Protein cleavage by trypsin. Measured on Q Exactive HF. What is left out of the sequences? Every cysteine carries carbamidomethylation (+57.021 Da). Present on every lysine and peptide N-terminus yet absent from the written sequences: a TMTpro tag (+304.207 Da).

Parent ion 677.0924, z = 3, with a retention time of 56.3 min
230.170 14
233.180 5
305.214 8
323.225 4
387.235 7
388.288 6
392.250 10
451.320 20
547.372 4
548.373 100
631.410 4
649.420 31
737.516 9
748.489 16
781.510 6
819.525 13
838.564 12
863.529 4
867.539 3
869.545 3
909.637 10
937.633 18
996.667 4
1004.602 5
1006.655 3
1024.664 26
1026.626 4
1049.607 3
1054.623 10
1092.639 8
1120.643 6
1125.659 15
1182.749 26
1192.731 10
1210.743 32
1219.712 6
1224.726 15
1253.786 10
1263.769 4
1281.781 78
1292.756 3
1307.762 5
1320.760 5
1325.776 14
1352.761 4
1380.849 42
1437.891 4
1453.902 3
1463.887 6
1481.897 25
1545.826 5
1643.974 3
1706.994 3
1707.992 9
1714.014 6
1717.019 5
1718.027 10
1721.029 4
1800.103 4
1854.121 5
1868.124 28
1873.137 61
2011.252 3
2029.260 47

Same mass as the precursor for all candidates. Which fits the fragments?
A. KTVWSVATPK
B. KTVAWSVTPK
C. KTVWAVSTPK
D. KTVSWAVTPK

Which one? D, KTVSWAVTPK. Ion types: b and y; matched: 12 for A, 12 for B, 10 for C and 15 for D.

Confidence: 0.99
Peak assignments: 451.320 -> y1 +K | 548.373 -> y2 +P | 649.420 -> y3 +T | 748.489 -> y4 +V | 819.525 -> y5 +A | 1092.639 -> y7 +SW | 1292.756 -> y9 +TV | 737.516 -> b1 +K | 838.564 -> b2 +T | 937.633 -> b3 +V | 1024.664 -> b4 +S | 1210.743 -> b5 +W | 1281.781 -> b6 +A | 1380.849 -> b7 +V | 1481.897 -> b8 +T | 631.410 -> y3-H2O | 1006.655 -> b4-H2O | 1192.731 -> b5-H2O | 1263.769 -> b6-H2O | 1463.887 -> b8-H2O | 909.637 -> a3 | 996.667 -> a4 | 1182.749 -> a5 | 1253.786 -> a6 | 1453.902 -> a8 | 2029.260 -> precursor | 305.214 -> cleaved tag